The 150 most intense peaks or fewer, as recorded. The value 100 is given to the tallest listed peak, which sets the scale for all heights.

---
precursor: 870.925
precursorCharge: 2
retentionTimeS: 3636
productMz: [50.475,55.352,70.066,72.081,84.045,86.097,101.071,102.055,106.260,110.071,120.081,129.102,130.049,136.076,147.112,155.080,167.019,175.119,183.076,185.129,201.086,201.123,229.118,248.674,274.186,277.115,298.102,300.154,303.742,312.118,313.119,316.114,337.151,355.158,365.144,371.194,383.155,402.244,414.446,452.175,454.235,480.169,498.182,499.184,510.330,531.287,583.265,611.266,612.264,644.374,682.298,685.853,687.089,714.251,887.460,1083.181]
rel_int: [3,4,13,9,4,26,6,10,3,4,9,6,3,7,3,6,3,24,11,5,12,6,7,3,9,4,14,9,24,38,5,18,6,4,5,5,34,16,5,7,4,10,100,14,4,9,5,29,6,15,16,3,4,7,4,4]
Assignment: [-17.0265]-QAEADLAATGADLEQVR (99%)
Mods: cyclisation to pyroglutamate on the N-terminus; Molecular formula: C72H117N21O29; Calculated monoisotopic mass: 1739.8326 Da; Matched intensity: 78%; Backbone bonds with an ion: 12 of 16; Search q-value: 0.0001; Source protein: Phenylalanine--tRNA ligase alpha subunit (pheS, A0A3F3HGZ0); Taxon: Fructobacillus tropaeoli; Stretches of unproven order: Q1-A2, A8-T9, G10-D12
Annotated peaks:
* 72.081 = imm V
* 84.045 = a1
* 86.097 = imm L/I
* 101.071 = imm Q
* 102.055 = imm E
* 155.080 = a2
* 175.119 = y1
* 183.076 = b2
* 185.129 = int LA
* 201.086 = int AE
* 201.123 = int DL-CO
* 229.118 = int DL
* 274.186 = y2
* 298.102 = int EAD-H2O
* 300.154 = int ADL
* 312.118 = b3
* 313.119 = b3 isotope
* 316.114 = int EAD
* 355.158 = a4
* 365.144 = b4-H2O
* 371.194 = int LEQ
* 383.155 = b4
* 402.244 = y3
* 480.169 = b5-H2O
* 498.182 = b5
* 499.184 = b5 isotope
* 531.287 = y4
* 611.266 = b6
* 612.264 = b6 isotope
* 644.374 = y5
* 682.298 = b7
* 887.460 = y8

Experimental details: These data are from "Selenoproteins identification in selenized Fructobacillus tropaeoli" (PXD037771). The biological source of the sample is Fructobacillus tropaeoli. Sample details: strain: CRL 2034; material: cell-free extract; medium: MRSf; time: 24 h growth; extract: size-exclusion chromatography selenium peak fraction, trypsin digest. Enzymatic digestion was performed using trypsin. The fragmentation method was HCD, and the measurements were made on Q Exactive HF.